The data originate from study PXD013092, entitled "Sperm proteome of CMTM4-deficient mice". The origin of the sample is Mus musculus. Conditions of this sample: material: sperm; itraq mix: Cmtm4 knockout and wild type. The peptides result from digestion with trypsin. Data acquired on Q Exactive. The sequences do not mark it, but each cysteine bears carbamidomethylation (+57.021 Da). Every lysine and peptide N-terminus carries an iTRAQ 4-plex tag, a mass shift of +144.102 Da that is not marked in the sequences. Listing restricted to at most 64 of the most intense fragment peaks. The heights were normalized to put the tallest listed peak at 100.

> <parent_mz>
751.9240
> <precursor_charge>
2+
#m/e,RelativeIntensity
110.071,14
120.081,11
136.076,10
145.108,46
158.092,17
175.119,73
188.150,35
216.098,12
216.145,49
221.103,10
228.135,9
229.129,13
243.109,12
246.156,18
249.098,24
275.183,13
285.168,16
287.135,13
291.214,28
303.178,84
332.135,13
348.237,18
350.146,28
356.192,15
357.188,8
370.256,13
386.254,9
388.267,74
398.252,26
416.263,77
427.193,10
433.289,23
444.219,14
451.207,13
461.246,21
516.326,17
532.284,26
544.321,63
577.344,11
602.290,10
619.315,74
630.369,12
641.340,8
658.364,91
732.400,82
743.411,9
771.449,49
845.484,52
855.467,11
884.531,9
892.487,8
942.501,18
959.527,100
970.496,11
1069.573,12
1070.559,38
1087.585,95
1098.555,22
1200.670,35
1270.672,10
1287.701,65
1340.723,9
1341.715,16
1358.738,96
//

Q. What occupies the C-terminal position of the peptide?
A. Arginine [R].

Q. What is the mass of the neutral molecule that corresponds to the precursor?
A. First m/z − 1.00728, then × 2: 1501.833 Da.

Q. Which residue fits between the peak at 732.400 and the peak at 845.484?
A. The spacing comes out at 113.084. That corresponds to leucine or isoleucine (L/I), residue mass 113.084.

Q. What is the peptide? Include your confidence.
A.
- ASLQNLLSASQAR | 99%

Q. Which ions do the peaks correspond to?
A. intact tag (145.108); y1-NH3 (158.092); y1 (175.119); a1 (188.150); int SQ (216.098); b1 (216.145); int NL (228.135); y2-NH3 (229.129); int QN (243.109); y2 (246.156); a2 (275.183); b2-H2O (285.168); int ASQ (287.135); b2 (303.178); int LQN (356.192); y3-NH3 (357.188); a3 (388.267); b3-H2O (398.252); b3 (416.263); y4-NH3 (444.219); y4 (461.246); a4 (516.326); y5 (532.284); b4 (544.321); y6-NH3 (602.290); y6 (619.315); a5 (630.369); b5-NH3 (641.340); b5 (658.364); y7 (732.400); precursor-NH3++ (743.411); b6 (771.449); y8 (845.484); b7 (884.531); y9-NH3 (942.501); y9 (959.527); y10-H2O (1069.573); y10-NH3 (1070.559); y10 (1087.585); y11 (1200.670); y12-NH3 (1270.672); y12 (1287.701)

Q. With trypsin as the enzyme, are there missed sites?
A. None present.